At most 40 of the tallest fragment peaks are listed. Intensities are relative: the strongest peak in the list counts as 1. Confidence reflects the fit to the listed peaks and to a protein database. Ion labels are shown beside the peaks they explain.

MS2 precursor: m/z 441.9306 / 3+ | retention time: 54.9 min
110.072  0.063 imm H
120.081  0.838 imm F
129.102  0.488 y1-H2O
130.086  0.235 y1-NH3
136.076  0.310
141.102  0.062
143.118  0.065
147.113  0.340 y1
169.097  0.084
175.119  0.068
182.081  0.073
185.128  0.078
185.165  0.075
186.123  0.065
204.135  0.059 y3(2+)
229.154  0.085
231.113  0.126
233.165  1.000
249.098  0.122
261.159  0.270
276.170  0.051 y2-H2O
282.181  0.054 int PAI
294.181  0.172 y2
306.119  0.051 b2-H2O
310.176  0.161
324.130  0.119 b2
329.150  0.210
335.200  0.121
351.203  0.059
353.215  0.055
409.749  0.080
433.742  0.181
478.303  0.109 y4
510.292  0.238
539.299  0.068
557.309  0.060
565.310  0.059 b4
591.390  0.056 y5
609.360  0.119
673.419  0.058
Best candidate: EH[Carbamidomethyl]LKPAIALFK
Assignment confidence: outside chance
Competing matches: [Carbamidomethyl]-EHLKPAIALFK [outside chance]; E[Carbamidomethyl]HLKPAIALFK [outside chance]
The fragments leave the site open.

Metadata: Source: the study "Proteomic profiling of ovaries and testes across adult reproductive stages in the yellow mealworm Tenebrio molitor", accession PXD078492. Sample origin: Tenebrio molitor. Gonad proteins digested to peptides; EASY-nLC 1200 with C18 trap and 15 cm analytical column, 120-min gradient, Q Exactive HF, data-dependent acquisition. Sample details: material: ovary; time: 1 days post-eclosion. Proteolytic enzyme: trypsin. These are HCD spectra acquired on Q Exactive HF.